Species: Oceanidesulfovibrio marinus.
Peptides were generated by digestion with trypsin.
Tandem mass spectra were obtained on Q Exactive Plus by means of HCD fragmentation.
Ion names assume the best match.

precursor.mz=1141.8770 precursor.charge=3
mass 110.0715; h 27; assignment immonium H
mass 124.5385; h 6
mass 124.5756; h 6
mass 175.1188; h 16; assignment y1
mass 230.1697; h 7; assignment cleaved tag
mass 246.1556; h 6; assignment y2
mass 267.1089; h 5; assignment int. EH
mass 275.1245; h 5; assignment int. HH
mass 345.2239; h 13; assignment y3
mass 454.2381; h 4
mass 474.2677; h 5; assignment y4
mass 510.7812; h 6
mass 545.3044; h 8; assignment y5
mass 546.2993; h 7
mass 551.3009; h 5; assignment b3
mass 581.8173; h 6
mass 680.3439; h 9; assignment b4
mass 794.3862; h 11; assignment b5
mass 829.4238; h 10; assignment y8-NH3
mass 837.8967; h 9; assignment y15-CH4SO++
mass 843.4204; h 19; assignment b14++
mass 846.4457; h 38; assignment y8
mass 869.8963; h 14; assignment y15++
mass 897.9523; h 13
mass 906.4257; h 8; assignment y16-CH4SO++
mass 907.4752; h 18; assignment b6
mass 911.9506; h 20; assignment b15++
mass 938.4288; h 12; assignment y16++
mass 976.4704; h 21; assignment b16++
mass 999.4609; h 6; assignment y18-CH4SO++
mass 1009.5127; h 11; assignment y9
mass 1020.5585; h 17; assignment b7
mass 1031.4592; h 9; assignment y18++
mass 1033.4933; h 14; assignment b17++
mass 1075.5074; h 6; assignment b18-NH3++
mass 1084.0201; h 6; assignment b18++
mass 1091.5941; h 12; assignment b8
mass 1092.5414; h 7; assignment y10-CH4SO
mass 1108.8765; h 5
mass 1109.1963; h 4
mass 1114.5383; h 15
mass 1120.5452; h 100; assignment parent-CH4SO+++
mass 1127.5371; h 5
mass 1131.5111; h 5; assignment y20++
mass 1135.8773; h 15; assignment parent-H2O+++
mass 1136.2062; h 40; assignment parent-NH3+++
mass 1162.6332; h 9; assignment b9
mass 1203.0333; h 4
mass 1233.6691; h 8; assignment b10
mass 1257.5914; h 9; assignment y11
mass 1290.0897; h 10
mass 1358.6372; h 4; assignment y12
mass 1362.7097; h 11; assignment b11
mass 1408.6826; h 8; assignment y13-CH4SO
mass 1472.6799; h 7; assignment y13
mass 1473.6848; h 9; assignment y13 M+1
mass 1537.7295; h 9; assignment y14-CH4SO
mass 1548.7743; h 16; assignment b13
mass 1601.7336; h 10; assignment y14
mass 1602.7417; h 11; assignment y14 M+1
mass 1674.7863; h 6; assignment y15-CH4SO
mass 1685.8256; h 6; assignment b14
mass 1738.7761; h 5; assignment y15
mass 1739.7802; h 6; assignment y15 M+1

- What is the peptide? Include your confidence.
  [TMT6plex]-GTYENLIAAAEGEHHENTTM[Oxidation]YPGFAEVAR
Estimated probability: 99%

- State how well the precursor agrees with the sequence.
  The calculated m/z equals 1141.8753; accordingly, the error equals +1.5 ppm.

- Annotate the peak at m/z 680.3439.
  m/z 680.3439 is labelled b4, which refers to the first 4 residues (GTYE), charge 1+.

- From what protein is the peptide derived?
  Rubrerythrin (DQK91_18450, A0A6P1ZBI9), residues 85 to 113.